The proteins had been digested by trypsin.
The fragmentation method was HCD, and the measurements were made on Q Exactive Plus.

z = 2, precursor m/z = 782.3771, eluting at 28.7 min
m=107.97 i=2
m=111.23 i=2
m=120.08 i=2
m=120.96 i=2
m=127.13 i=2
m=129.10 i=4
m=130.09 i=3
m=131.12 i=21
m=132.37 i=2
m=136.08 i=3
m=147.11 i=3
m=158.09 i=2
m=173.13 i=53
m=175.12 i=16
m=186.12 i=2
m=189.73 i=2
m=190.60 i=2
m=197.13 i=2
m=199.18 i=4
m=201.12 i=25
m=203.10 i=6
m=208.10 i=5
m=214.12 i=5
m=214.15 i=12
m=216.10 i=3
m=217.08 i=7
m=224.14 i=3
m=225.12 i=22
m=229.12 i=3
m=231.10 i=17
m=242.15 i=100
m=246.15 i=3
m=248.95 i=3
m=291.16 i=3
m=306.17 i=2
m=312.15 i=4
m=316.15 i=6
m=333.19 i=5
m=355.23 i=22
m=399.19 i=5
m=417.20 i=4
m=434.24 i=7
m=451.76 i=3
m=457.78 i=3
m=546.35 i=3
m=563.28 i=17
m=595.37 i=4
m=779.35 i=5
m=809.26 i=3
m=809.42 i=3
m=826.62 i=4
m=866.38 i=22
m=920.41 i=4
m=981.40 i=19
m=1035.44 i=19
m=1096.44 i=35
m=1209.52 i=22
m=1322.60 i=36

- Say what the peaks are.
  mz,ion
175.12,y1 +R
246.15,y2 +A
333.19,y3 +S
434.24,y4 +T
563.28,y5 +E
779.35,y7 +TD
866.38,y8 +S
1096.44,y10 +DD
1209.52,y11 +L
1322.60,y12 +L
242.15,b2 +IQ
355.23,b3 +L
158.09,y1-NH3
224.14,b2-H2O
225.12,b2-NH3
214.15,a2
201.12,int. LD-CO
203.10,int. ET-CO
217.08,int. TD
229.12,int. LD
231.10,int. ET

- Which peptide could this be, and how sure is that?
  1) IQLLDDSTDETSAR	almost certain, 99%

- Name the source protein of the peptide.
  Glycosyltransferase (EHO51_09745, A0A3G8M7A8, Methylocystis rosea), residues 90 to 103 (other genes whose proteins hold it: 1).

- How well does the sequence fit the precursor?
  Since the calculated m/z is 782.3785, the error works out to -1.8 ppm.

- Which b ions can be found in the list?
  b2 and b3.